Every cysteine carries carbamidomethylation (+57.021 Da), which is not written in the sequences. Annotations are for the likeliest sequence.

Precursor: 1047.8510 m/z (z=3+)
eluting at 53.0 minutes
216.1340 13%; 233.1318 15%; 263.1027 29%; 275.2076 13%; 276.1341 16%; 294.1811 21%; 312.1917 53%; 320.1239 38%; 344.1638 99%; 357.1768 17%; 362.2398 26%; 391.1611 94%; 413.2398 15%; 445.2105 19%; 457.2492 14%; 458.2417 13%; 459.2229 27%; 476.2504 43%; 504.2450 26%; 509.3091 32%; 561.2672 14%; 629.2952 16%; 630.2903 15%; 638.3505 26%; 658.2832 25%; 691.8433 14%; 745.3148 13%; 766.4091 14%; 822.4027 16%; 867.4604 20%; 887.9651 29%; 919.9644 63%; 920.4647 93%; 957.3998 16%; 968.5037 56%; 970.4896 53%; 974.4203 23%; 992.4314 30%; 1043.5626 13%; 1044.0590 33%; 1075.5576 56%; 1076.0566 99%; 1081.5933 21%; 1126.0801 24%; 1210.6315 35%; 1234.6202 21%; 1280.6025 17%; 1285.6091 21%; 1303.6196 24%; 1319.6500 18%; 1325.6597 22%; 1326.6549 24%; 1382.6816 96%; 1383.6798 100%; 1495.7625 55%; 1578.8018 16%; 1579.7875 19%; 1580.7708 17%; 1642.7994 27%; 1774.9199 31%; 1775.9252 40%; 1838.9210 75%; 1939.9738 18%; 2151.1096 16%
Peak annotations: internal SK 216.1340; internal FD 263.1027; y_2 275.2076; b_3 276.1341; internal TPI-H2O 294.1811; internal TPI 312.1917; internal GFD 320.1239; internal PVM(ox) 344.1638; y_3 362.2398; b_4 391.1611; internal TPIT 413.2398; internal TPVM(ox) 445.2105; internal PVM(ox)I 457.2492; a_5 476.2504; b_5 504.2450; y_4 509.3091; b_6 561.2672; internal PVM(ox)IGD 629.2952; y_5 638.3505; b_7-NH3 658.2832; y_12^2+ 691.8433; b_8-NH3 745.3148; y_6 766.4091; y_7 867.4604; y_16-CH4SO^2+ 887.9651; y_16^2+ 919.9644; y_16^2+ isotope 920.4647; y_8 968.5037; y_17^2+ 970.4896; b_10-H2O 974.4203; b_10 992.4314; y_19-CH4SO^2+ 1043.5626; y_19^2+ 1075.5576; y_19^2+ isotope 1076.0566; y_9 1081.5933; y_20^2+ 1126.0801; y_10 1210.6315; b_13-H2O 1285.6091; b_13 1303.6196; y_24^2+ 1319.6500; y_11 1325.6597; y_11 isotope 1326.6549; y_12 1382.6816; y_12 isotope 1383.6798; y_13 1495.7625; y_14-CH4SO 1578.8018; y_14 1642.7994; y_16-CH4SO 1774.9199; y_16-CH4SO isotope 1775.9252; y_16 1838.9210; y_17 1939.9738
First choice: AGFDLGNSQ(deam)TPITPVM(ox)IGDEITTQEFSKK
Est. probability: 50%
Could also be: AGFDLGN(deam)SQTPITPVM(ox)IGDEITTQEFSKK [45%]
Protein match: 8-amino-7-oxononanoate synthase (COPRO5265_1289, B5Y9Z4); Position in protein: 310-338

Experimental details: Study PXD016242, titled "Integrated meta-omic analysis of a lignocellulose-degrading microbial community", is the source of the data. The sample: organism: SEM1b microbial consortium (Ruminiclostridium thermocellum, Coprothermobacter proteolyticus, Methanothermobacter thermautotrophicus and others); material: cells from culture; medium: spruce cellulose medium; time: 23 h. The digesting enzyme was trypsin. Run on Q Exactive, fragmented with HCD.